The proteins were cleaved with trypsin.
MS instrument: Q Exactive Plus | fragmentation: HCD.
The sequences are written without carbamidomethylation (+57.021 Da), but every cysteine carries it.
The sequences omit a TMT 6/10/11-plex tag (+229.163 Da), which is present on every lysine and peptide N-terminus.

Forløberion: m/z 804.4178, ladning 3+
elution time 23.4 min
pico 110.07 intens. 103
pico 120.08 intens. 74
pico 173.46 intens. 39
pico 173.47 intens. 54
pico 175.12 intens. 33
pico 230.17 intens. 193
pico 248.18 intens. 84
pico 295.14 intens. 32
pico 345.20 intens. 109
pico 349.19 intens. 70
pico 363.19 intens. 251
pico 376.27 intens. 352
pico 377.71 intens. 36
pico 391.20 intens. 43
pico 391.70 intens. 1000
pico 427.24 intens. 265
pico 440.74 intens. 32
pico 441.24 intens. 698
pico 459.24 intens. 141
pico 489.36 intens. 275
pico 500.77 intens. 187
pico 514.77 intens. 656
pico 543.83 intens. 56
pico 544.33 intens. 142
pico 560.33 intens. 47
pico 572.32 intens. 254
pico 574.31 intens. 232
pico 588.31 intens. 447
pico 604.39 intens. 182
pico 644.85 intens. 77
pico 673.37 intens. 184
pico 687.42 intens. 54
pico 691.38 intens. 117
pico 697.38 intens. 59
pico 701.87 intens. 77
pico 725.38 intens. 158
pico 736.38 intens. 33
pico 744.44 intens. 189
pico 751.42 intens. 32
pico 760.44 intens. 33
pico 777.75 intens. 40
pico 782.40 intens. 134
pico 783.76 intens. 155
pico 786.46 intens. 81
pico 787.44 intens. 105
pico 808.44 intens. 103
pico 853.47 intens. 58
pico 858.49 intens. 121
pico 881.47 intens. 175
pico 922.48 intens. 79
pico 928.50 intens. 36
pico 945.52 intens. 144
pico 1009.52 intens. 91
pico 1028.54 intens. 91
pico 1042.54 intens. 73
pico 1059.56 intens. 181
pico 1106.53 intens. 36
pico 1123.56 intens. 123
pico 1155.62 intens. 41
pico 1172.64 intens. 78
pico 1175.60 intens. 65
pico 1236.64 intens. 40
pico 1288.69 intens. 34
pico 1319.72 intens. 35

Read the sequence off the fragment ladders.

The precursor, m/z 804.4178 with charge state 3+, has neutral mass 2410.232 Da.

From the C-terminus, the y series, with water plus one proton (19.018) as its origin:
y1 376.27: +357.25 = K(+229.16)
y2 489.36: +113.09 = L/I
y3 604.39: +115.03 = D
y4 751.42: +147.03 = M(+15.99)
y5 808.44: +57.02 = G
y6 922.48: +114.04 = N
y7 1009.52: +87.04 = S
y8 1123.56: +114.04 = N
y9 1236.64: +113.08 = L/I
Gap between the last y ion and the whole peptide (MH+): 1174.60 = unidentified residues

b-ion ladder, read starting at the N-terminus, from a single proton (1.007):
b ion 725.38: +724.37 = unidentified residues
b ion 782.40: +57.02 = G
b ion 881.47: +99.07 = V
b ion 1028.54: +147.07 = F
b ion 1175.60: +147.06 = F
b ion 1288.69: +113.09 = L/I

Together the steps give (724.37 Da)GVFFLNSNGM(ox)DLK, with each open stretch written as its mass. Mass does not tell L from I, so L stands for either.

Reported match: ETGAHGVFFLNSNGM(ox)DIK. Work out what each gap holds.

724.37 Da is (tmt)-ETGAH, whose residues add up to 724.371.
Its calculated mass is 2410.236 Da, and the precursor gives 2410.232.

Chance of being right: 99%
Peaks accounted for: y1 at 376.27, y2 at 489.36, y3 at 604.39, y4 at 751.42, y5 at 808.44, y6 at 922.48, y7 at 1009.52, y8 at 1123.56, y9 at 1236.64, b5 at 725.38, b5(2+) at 363.19, b6 at 782.40, b6(2+) at 391.70, b7 at 881.47, b7(2+) at 441.24, b8 at 1028.54, b8(2+) at 514.77, b9 at 1175.60, b10 at 1288.69, b10(2+) at 644.85, b11(2+) at 701.87, y4-CH4SO at 687.42, y5-CH4SO at 744.44, y6-CH4SO at 858.49, y7-CH4SO at 945.52, y8-CH4SO at 1059.56, y8-NH3 at 1106.53, y9-CH4SO at 1172.64, y10-CH4SO at 1319.72, b12-H2O(2+) at 736.38, a5 at 697.38, a7 at 853.47, internal FF at 295.14, Imm-H at 110.07, Imm-F at 120.08, tag ion at 230.17